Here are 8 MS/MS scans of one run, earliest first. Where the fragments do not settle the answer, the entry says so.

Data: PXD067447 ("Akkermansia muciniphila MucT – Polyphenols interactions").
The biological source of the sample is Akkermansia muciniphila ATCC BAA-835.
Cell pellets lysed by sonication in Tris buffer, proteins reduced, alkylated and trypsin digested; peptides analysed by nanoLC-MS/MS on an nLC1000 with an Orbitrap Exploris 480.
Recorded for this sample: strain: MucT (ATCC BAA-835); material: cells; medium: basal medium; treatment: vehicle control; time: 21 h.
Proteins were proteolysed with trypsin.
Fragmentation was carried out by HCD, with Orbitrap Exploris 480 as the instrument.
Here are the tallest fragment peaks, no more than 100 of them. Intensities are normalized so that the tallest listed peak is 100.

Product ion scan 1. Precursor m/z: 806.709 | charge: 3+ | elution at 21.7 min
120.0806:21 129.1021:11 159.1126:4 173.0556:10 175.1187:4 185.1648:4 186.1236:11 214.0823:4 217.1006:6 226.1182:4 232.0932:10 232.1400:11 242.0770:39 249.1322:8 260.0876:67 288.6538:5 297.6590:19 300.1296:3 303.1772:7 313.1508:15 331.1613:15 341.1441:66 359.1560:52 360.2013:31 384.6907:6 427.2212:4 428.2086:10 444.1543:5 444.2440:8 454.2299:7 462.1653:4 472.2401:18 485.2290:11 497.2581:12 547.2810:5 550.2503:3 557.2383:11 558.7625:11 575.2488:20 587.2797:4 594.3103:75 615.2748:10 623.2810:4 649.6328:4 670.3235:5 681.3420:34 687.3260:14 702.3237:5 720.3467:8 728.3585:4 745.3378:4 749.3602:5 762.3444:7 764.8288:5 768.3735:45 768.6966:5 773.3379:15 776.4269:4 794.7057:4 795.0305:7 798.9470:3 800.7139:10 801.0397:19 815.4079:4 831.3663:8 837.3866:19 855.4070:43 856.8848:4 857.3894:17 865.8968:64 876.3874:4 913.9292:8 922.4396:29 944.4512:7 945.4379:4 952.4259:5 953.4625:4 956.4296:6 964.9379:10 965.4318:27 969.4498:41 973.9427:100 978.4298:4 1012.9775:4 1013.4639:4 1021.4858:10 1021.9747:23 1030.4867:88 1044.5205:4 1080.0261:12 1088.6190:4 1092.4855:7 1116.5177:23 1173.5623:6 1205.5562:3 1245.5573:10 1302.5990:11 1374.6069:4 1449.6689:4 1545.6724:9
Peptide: DGSVICIGKGNEEFNSSSPHGAGR (secure, 99%)
Peak assignments:
175.1187 y1
232.1400 y2
303.1772 y3
360.2013 y4
497.2581 y5
249.1322 y5++
594.3103 y6
297.6590 y6++
681.3420 y7
768.3735 y8
384.6907 y8++
855.4070 y9
428.2086 y9++
969.4498 y10
485.2290 y10++
1116.5177 y11
558.7625 y11++
1245.5573 y12
623.2810 y12++
1374.6069 y13
1545.6724 y15
773.3379 y15++
837.3866 y16++
865.8968 y17++
922.4396 y18++
973.9427 y19++
1030.4867 y20++
1080.0261 y21++
720.3467 y21+++
749.3602 y22+++
173.0556 b2
260.0876 b3
359.1560 b4
472.2401 b5
575.2488 b6
1044.5205 b11
1173.5623 b12
587.2797 b12++
1302.5990 b13
1449.6689 b14
952.4259 y10-NH3
550.2503 y11-NH3++
764.8288 y15-NH3++
856.8848 y17-H2O++
857.3894 y17-NH3++
913.9292 y18-NH3++
964.9379 y19-H2O++
965.4318 y19-NH3++
1021.4858 y20-H2O++
1021.9747 y20-NH3++
242.0770 b3-H2O
341.1441 b4-H2O
454.2299 b5-H2O
557.2383 b6-H2O
670.3235 b7-H2O
232.0932 a3
331.1613 a4
444.2440 a5
801.0397 p-NH3+++
186.1236 internal-GK
217.1006 internal-IC
120.0806 immonium F

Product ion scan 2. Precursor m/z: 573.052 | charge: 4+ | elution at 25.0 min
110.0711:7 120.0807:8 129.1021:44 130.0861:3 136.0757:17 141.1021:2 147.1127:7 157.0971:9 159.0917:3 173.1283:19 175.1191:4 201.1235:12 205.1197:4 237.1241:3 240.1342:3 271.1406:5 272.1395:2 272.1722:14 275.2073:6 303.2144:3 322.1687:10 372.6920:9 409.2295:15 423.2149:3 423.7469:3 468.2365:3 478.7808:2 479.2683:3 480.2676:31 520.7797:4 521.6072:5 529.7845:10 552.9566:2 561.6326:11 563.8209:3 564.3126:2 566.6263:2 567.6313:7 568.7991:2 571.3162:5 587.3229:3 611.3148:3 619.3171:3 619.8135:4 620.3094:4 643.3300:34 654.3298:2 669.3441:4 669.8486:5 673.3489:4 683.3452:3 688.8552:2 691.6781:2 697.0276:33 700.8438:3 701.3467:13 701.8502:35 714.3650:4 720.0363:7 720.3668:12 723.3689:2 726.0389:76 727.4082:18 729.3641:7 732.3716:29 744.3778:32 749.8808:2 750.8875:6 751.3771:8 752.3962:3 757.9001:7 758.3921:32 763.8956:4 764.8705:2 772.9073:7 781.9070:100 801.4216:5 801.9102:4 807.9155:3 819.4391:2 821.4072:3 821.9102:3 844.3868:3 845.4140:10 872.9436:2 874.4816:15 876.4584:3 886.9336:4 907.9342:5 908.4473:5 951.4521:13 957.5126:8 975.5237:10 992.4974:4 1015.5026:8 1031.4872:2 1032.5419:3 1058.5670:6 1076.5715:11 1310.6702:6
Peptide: LSAEETRAGREEALQMLEKK (uncertain, 45%); else ISAEETRAGREEALQMLEKK (uncertain, 45%)
I/L variants: identical fragment masses.
Peak assignments (best match):
147.1127 y1
275.2073 y2
587.3229 y15+++
673.3489 y17+++
697.0276 y18+++
726.0389 y19+++
201.1235 b2
700.8438 b13++
821.4072 b15++
886.9336 b16++
129.1021 y1-H2O
130.0861 y1-NH3
173.1283 a2
568.7991 p-NH3++++
821.9102 b15++ M+1

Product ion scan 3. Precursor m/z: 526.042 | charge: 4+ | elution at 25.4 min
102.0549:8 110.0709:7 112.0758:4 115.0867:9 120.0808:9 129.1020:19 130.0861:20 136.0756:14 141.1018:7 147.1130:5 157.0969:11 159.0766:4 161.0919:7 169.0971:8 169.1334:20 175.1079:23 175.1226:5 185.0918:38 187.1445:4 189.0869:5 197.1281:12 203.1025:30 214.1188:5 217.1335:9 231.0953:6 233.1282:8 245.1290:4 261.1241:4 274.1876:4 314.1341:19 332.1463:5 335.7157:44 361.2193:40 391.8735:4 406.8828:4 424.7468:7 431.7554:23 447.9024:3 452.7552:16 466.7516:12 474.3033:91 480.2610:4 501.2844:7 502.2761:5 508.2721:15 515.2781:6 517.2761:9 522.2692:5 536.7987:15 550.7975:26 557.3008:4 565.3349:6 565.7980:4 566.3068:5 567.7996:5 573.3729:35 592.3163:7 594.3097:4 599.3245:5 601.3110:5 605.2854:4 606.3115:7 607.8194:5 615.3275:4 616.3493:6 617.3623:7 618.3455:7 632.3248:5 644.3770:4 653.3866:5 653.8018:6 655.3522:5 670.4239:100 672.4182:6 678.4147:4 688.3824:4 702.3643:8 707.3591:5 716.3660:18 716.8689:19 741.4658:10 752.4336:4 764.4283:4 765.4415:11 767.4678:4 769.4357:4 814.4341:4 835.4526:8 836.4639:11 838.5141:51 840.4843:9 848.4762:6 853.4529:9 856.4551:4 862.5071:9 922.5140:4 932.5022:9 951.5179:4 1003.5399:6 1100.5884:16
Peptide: TTEPYGKKNPFPAPVLSVR (secure, 99%)
Peak assignments:
274.1876 y2
361.2193 y3
474.3033 y4
573.3729 y5
670.4239 y6
335.7157 y6++
741.4658 y7
838.5141 y8
203.1025 b2
332.1463 b3
632.3248 b11++
716.3660 b13++
814.4341 b15++
185.0918 b2-H2O
314.1341 b3-H2O
707.3591 b13-H2O++
175.1079 a2
141.1018 internal-PA-CO
169.0971 internal-PA
169.1334 internal-PV-CO
197.1281 internal-PV
217.1335 internal-PF-CO
231.0953 internal-TE
233.1282 internal-PY-CO
245.1290 internal-PF
261.1241 internal-PY
565.3349 internal-PAPVLS
688.3824 internal-PYGKKN
102.0549 immonium E
120.0808 immonium F
136.0756 immonium Y
716.8689 b13++ M+1

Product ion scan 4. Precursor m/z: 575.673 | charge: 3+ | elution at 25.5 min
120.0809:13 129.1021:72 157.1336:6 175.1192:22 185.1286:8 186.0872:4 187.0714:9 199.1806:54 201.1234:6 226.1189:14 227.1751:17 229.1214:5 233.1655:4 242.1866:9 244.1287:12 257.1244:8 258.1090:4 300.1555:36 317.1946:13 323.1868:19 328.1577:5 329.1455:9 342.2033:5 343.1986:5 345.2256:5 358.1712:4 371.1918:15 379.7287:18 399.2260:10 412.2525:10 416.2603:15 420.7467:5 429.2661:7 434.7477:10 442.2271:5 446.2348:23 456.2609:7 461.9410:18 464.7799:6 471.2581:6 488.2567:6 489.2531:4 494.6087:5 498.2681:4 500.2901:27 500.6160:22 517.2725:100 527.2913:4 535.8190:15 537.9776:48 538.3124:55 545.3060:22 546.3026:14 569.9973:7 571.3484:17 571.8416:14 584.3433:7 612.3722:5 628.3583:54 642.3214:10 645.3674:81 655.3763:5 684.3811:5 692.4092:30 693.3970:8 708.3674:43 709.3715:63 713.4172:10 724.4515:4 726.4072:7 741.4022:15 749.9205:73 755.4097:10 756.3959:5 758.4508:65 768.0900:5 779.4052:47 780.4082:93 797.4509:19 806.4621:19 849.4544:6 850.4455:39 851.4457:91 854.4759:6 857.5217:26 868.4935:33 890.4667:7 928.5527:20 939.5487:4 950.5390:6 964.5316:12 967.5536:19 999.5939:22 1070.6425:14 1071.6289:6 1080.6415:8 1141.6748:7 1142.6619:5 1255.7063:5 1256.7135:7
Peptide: ILDKNAAAAVLKAEAAR (secure, 99%)
Peak assignments:
175.1192 y1
317.1946 y3
446.2348 y4
517.2725 y5
645.3674 y6
323.1868 y6++
758.4508 y7
379.7287 y7++
857.5217 y8
429.2661 y8++
928.5527 y9
464.7799 y9++
999.5939 y10
1070.6425 y11
535.8190 y11++
1141.6748 y12
1255.7063 y13
628.3583 y13++
692.4092 y14++
461.9410 y14+++
749.9205 y15++
806.4621 y16++
537.9776 y16+++
227.1751 b2
342.2033 b3
584.3433 b5
655.3763 b6
726.4072 b7
797.4509 b8
399.2260 b8++
868.4935 b9
434.7477 b9++
967.5536 b10
1080.6415 b11
420.7467 y8-NH3++
741.4022 y15-NH3++
950.5390 b10-NH3
199.1806 a2
569.9973 p-NH3+++
186.0872 internal-NA
242.1866 internal-LK
244.1287 internal-DK
257.1244 internal-NAA
358.1712 internal-DKN
471.2581 internal-LDKN
538.3124 y16+++ M+1
1256.7135 y13 M+1
Probable second peptide in the scan: ADIAAYEAAVR, 2+, precursor 575.30. Ions: b2 187.0714, b3 300.1555, y3 345.2256, b4 371.1918, y4 416.2603, b5 442.2271, y5 545.3060, y6 708.3674, y7 779.4052, y8 850.4455

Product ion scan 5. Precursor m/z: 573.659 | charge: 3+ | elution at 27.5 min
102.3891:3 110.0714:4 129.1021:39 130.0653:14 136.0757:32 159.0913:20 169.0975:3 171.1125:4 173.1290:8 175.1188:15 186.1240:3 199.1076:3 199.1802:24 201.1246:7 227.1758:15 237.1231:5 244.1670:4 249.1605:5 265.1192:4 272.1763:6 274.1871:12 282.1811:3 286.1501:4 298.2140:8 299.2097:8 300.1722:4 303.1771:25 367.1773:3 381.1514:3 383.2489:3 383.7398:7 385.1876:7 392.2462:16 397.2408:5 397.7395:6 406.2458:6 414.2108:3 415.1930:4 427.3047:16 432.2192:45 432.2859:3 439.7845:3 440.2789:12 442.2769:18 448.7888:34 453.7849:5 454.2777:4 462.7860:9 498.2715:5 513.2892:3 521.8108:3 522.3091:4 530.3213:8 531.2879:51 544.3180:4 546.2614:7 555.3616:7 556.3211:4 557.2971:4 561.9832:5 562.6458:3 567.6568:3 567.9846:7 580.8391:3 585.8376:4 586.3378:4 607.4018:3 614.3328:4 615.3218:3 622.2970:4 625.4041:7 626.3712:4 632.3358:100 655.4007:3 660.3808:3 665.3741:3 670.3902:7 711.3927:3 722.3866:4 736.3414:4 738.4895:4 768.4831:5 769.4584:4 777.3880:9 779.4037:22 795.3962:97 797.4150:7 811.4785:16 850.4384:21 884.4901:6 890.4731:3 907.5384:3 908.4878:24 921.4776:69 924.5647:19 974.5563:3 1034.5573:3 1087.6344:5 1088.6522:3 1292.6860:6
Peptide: KGIKPTWLYTVEGAR (secure, 99%)
Peak assignments:
175.1188 y1
303.1771 y3
432.2192 y4
531.2879 y5
632.3358 y6
795.3962 y7
908.4878 y8
186.1240 b2
299.2097 b3
427.3047 b4
625.4041 b6
811.4785 b7
406.2458 b7++
924.5647 b8
462.7860 b8++
1087.6344 b9
544.3180 b9++
286.1501 y3-NH3
414.2108 y4-H2O
415.1930 y4-NH3
614.3328 y6-H2O
777.3880 y7-H2O
890.4731 y8-H2O
169.0975 b2-NH3
282.1811 b3-NH3
607.4018 b6-H2O
397.2408 b7-H2O++
907.5384 b8-NH3
453.7849 b8-H2O++
454.2777 b8-NH3++
585.8376 b10-H2O++
586.3378 b10-NH3++
567.6568 p-H2O+++
567.9846 p-NH3+++
171.1125 internal-GI
173.1290 internal-TV-CO
199.1076 internal-PT
201.1246 internal-TV
237.1231 internal-YT-CO
265.1192 internal-YT
272.1763 internal-WL-CO
300.1722 internal-WL
367.1773 internal-PTW-H2O
385.1876 internal-PTW
498.2715 internal-PTWL
136.0757 immonium Y
159.0913 immonium W
Probable second peptide in the scan: IIAAGGYIDVR, 2+, precursor 574.33. Ions: b2 227.1758, y2 274.1871, b3 298.2140, y6 722.3866, y7 779.4037, y8 850.4384, y9 921.4776, y10 1034.5573

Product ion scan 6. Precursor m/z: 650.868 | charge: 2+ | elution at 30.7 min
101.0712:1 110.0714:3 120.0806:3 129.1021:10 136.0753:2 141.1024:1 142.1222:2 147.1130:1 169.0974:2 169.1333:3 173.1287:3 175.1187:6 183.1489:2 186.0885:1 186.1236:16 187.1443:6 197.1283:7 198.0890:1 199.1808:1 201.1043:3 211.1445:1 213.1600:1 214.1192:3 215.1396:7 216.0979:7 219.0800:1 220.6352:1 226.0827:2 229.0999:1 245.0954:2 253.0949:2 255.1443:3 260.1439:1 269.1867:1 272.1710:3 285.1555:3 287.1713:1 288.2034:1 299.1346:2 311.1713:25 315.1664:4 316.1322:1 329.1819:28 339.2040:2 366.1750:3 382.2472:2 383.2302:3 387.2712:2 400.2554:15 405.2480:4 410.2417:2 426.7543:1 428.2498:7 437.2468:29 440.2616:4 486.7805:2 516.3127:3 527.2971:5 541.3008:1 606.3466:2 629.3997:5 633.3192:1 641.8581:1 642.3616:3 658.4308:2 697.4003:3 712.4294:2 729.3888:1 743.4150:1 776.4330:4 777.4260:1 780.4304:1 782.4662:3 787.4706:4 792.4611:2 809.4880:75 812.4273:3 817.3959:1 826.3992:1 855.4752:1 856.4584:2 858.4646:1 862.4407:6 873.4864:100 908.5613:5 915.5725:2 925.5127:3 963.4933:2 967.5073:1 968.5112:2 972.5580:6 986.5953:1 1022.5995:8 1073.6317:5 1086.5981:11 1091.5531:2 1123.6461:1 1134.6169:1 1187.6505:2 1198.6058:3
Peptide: LTNVPM(ox)LEVLR (secure, 99%)
Peak assignments:
175.1187 y1
288.2034 y2
387.2712 y3
516.3127 y4
629.3997 y5
776.4330 y6
873.4864 y7
437.2468 y7++
972.5580 y8
486.7805 y8++
1086.5981 y9
1187.6505 y10
215.1396 b2
329.1819 b3
428.2498 b4
809.4880 y7-CH4SO
855.4752 y7-H2O
856.4584 y7-NH3
405.2480 y7-CH4SO++
908.5613 y8-CH4SO
1022.5995 y9-CH4SO
1123.6461 y10-CH4SO
197.1283 b2-H2O
311.1713 b3-H2O
410.2417 b4-H2O
187.1443 a2
400.2554 a4
641.8581 p-H2O++
642.3616 p-NH3++
186.1236 internal-NV-CO
198.0890 internal-TN-H2O
213.1600 internal-VL
214.1192 internal-NV
216.0979 internal-TN
245.0954 internal-PM(ox)
315.1664 internal-TNV

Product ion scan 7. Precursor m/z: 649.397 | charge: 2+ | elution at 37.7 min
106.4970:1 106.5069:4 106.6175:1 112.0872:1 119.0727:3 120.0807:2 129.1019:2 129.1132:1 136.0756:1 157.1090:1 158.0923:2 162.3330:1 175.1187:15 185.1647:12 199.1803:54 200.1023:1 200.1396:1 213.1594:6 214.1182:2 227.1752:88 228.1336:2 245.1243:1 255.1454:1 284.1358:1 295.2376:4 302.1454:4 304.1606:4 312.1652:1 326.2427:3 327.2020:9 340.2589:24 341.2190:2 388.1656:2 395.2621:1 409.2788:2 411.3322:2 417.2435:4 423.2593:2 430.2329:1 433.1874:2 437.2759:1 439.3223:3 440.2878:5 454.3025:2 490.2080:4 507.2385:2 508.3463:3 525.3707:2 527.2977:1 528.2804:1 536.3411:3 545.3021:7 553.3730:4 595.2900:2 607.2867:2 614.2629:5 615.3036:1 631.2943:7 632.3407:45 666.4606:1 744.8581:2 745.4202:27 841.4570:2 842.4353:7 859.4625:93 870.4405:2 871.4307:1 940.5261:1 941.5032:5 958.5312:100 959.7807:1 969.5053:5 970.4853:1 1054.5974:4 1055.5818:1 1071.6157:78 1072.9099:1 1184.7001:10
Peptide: ILIVNLSQLER (secure, 99%)
Peak assignments:
175.1187 y1
304.1606 y2
417.2435 y3
545.3021 y4
632.3407 y5
745.4202 y6
859.4625 y7
430.2329 y7++
958.5312 y8
1071.6157 y9
1184.7001 y10
227.1752 b2
340.2589 b3
439.3223 b4
553.3730 b5
666.4606 b6
157.1090 y1-H2O
158.0923 y1-NH3
527.2977 y4-H2O
528.2804 y4-NH3
615.3036 y5-NH3
841.4570 y7-H2O
842.4353 y7-NH3
940.5261 y8-H2O
941.5032 y8-NH3
1054.5974 y9-NH3
536.3411 b5-NH3
199.1803 a2
411.3322 a4
185.1647 internal-IV-CO
200.1396 internal-NL-CO
213.1594 internal-IV
214.1182 internal-VN
228.1336 internal-NL
326.2427 internal-LIV
327.2020 internal-IVN
440.2878 internal-LIVN
112.0872 immonium R-NH3
129.1132 immonium R

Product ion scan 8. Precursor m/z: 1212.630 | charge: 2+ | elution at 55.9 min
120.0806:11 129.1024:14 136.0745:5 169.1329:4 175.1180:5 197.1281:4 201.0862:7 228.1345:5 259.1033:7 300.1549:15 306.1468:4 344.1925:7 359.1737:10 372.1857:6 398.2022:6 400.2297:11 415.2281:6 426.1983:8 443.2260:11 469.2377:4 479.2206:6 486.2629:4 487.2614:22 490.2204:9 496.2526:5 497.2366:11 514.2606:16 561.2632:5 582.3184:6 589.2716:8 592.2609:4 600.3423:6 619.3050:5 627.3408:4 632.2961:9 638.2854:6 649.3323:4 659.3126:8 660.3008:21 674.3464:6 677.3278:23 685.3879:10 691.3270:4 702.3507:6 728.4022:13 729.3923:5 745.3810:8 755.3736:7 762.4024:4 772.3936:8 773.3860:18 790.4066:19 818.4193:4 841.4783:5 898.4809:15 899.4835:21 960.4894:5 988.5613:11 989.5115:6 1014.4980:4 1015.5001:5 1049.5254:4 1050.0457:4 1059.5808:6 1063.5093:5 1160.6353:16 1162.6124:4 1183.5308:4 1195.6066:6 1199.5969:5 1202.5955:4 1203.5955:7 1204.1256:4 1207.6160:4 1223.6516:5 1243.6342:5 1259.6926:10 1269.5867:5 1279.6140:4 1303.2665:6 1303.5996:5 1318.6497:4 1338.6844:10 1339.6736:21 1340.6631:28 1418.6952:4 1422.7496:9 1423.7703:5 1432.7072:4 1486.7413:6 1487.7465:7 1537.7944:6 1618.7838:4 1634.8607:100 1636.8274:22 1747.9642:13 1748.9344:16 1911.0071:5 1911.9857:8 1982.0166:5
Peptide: GSNLAAYLPDYVTAFIQISPAGR (secure, 99%)
Peak assignments:
175.1180 y1
400.2297 y4
487.2614 y5
600.3423 y6
728.4022 y7
841.4783 y8
988.5613 y9
1059.5808 y10
1160.6353 y11
1259.6926 y12
1422.7496 y13
1537.7944 y14
1634.8607 y15
1747.9642 y16
1911.0071 y17
1982.0166 y18
259.1033 b3
372.1857 b4
443.2260 b5
514.2606 b6
677.3278 b7
790.4066 b8
426.1983 b5-NH3
496.2526 b6-H2O
497.2366 b6-NH3
659.3126 b7-H2O
660.3008 b7-NH3
772.3936 b8-H2O
773.3860 b8-NH3
1418.6952 b14-H2O
344.1925 a4
415.2281 a5
486.2629 a6
649.3323 a7
1204.1256 p-NH3++
228.1345 internal-NL
120.0806 immonium F
136.0745 immonium Y